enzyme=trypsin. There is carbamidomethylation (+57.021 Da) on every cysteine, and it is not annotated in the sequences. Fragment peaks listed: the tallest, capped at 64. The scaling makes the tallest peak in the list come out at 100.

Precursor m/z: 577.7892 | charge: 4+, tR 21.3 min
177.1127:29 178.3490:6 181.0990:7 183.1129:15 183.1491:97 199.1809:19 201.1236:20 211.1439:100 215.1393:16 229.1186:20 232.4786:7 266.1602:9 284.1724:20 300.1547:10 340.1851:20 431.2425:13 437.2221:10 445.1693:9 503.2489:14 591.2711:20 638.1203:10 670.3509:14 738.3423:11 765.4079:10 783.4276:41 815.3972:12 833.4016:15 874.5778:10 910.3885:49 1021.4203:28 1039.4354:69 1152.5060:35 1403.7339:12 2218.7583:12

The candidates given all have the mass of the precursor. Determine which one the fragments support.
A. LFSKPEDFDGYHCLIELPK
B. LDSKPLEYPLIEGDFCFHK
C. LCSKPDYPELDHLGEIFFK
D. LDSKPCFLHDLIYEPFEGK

Answer B: LDSKPLEYPLIEGDFCFHK.

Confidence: 99%
Matched peaks: 284.1724 y2 | 431.2425 y3 | 591.2711 y4 | 738.3423 y5 | 910.3885 y7 | 1039.4354 y8 | 1152.5060 y9 | 229.1186 b2 | 783.4276 b7 | 266.1602 y2-H2O | 1021.4203 y8-H2O | 765.4079 b7-H2O | 201.1236 a2 | 183.1491 internal-PL-CO | 211.1439 internal-PL | 300.1547 internal-IEG | 340.1851 internal-PLE | 445.1693 internal-CFH | 503.2489 internal-PLEY